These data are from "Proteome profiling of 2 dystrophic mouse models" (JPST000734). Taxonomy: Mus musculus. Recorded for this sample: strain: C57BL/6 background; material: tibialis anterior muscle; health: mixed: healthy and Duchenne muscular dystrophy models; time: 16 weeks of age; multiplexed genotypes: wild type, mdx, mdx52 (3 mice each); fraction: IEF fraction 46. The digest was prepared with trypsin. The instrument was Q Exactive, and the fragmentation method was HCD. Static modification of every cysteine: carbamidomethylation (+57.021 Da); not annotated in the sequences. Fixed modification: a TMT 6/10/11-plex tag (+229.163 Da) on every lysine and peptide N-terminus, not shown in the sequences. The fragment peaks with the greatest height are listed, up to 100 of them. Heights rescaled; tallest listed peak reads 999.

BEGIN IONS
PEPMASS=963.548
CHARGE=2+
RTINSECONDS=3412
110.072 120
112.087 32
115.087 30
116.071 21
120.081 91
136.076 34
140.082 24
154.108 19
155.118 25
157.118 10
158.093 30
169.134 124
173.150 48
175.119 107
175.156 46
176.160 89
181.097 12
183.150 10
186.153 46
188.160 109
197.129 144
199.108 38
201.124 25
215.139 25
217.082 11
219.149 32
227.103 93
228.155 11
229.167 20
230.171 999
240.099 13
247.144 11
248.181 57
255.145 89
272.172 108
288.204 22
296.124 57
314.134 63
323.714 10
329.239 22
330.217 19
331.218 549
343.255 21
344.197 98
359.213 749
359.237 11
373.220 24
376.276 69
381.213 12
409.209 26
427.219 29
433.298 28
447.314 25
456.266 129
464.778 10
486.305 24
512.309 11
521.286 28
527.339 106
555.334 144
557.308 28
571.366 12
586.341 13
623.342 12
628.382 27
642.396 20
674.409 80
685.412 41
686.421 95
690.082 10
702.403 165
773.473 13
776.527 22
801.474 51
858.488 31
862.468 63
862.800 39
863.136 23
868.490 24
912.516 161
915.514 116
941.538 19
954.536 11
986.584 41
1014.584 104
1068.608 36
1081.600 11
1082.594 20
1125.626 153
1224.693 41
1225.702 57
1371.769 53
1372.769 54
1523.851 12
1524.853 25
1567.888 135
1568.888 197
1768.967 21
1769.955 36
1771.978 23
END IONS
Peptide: EPVFVGGVPESLLTPR (0.99)
Monoisotopic mass: 1925.0825 Da; Bond coverage: 13 of 15; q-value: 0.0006; Species: Mus musculus; Residues the ladder does not order: P9-E10, S11-L12
Fragment matches:
112.09	immonium R-NH3
120.08	immonium F
158.09	y1-NH3
169.13	PV-CO internal
175.12	y1
181.10	TP-H2O internal
197.13	PV internal
199.11	TP internal
201.12	SL internal
215.14	LT internal
217.08	ES internal
219.15	VF-CO internal
227.10	PE internal
230.17	tag ion
247.14	VF internal
255.15	y2-NH3
272.17	y2
296.12	PES-H2O internal
314.13	PES internal
331.22	a1
344.20	PVF internal
359.21	b1
373.22	y3
427.22	PESL internal
456.27	b2
486.31	y4
527.34	a3
555.33	b3
557.31	PVFVGG internal
674.41	a4
686.42	y6
702.40	b4
773.47	a5
801.47	b5
858.49	b6
912.52	y8
915.51	b7
954.54	prec-H2O^2+
986.58	a8
1014.58	b8
1068.61	y10
1125.63	y11
1224.69	y12
1225.70	y12 isotope
1371.77	y13
1372.77	y13 isotope
1567.89	y15
1568.89	y15 isotope